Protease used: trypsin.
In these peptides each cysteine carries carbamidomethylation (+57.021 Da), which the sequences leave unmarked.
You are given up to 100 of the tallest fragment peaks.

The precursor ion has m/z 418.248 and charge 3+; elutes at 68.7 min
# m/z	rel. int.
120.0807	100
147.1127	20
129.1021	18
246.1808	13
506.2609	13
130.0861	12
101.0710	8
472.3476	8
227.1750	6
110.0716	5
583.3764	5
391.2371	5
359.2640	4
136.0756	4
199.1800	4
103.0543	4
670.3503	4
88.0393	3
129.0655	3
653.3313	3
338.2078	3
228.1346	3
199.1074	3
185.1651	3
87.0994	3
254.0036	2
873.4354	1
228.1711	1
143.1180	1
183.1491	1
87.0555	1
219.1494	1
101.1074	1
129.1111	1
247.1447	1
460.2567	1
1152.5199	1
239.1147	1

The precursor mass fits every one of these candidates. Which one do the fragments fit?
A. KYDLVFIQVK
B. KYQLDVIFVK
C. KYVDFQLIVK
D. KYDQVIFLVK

Result: C, KYVDFQLIVK. Matched b and y ions: 2 for A, 2 for B, 7 for C and 3 for D.

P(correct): 99%
Interpreted peaks: y1 147.1127, y2 246.1808, y3 359.2640, y4 472.3476, b3 391.2371, b4 506.2609, b5 653.3313, y1-H2O 129.1021, y1-NH3 130.0861, y2-H2O 228.1711, y5-NH3 583.3764, a1 101.1074, LI-CO internal 199.1800, LI internal 227.1750, D immonium 88.0393, Q immonium 101.0710, F immonium 120.0807, Y immonium 136.0756